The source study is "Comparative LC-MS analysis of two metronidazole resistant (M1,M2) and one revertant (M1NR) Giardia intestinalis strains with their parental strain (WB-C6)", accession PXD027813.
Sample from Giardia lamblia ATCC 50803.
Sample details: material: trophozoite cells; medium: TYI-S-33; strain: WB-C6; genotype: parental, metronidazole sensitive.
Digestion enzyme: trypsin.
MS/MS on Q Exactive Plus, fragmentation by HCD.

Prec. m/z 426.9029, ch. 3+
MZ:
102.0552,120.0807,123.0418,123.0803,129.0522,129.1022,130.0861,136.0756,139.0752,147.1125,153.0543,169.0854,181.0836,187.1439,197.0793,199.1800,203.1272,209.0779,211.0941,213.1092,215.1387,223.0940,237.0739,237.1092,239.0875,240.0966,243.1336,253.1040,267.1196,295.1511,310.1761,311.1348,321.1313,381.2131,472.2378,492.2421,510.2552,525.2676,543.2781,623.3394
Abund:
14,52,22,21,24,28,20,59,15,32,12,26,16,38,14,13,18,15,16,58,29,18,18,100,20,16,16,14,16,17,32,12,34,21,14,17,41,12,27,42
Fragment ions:
- y1 +K, 147.1125
- y2 +Y, 310.1761
- y3 +A, 381.2131
- y4 +E, 510.2552
- y5 +I, 623.3394
- b2 +TI, 215.1387
- b4 +EQ, 472.2378
- b5 +A, 543.2781
- y1-H2O, 129.1022
- y1-NH3, 130.0861
- y4-H2O, 492.2421
- b5-H2O, 525.2676
- a2, 187.1439
- imm. E, 102.0552
- imm. Y, 136.0756
Candidate: TIEQALIEAYK
Est. probability: 50%
Lower-ranked matches: TIEQAIIEAYK (confidence 50%)
These differ only by I and L, which have the same mass.
Observed mass: 1277.687 Da